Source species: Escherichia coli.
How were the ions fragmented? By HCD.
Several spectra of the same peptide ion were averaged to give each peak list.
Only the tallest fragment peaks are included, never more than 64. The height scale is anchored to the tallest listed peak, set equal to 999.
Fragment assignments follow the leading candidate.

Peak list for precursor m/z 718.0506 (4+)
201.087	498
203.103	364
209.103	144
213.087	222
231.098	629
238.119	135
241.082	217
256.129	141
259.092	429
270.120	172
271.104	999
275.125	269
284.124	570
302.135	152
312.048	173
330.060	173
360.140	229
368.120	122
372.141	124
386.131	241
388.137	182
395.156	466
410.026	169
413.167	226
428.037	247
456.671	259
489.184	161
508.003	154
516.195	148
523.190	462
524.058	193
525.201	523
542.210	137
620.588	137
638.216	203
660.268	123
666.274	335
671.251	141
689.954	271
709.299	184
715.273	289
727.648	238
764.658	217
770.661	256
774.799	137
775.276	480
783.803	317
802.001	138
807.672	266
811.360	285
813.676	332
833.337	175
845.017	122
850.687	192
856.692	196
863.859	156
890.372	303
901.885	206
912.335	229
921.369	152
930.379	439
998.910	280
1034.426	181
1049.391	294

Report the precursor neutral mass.
The expression (m/z − 1.00728) × 4 evaluates to 2868.173 Da.

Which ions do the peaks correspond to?
271.10 (y2), 386.13 (y3), 523.19 (y4), 638.22 (y5), 775.28 (y6), 388.14 (y6^2), 912.34 (y7), 456.67 (y7^2), 1049.39 (y8), 525.20 (y8^2), 715.27 (y12^2), 783.80 (y13^2), 833.34 (y14^2), 930.38 (y16^2), 620.59 (y16^3), 998.91 (y17^2), 666.27 (y17^3), 1034.43 (y18^2), 689.95 (y18^3), 727.65 (y19^3), 770.66 (y20^3), 813.68 (y21^3), 856.69 (y22^3), 890.37 (y23^3), 201.09 (b2), 302.14 (b3), 368.12 (y3-H2O), 516.20 (y8-H2O^2), 774.80 (y13-H2O^2), 921.37 (y16-H2O^2), 284.12 (b3-H2O), 413.17 (b4-H2O), 542.21 (b5-H2O), 671.25 (b6-H2O), 203.10 (int. TE-CO), 209.10 (int. AH), 213.09 (int. TE-H2O), 231.10 (int. TE), 241.08 (int. EE-H2O), 259.09 (int. EE), 275.13 (int. HH), 360.14 (int. TEE), 489.18 (int. TEEE)

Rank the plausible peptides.
EATEEELAHGHVHGAHDHHHDHDHD
Confidence in the match: confident, 99%

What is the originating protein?
FKBP-type peptidyl-prolyl cis-trans isomerase SlyD (slyD, P0A9K9), residues 141 to 165.

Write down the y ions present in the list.
y2, y3, y4, y5, y6, y7, y8, y12, y13, y14, y16, y17, y18, y19, y20, y21, y22 and y23.

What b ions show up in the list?
b2 and b3.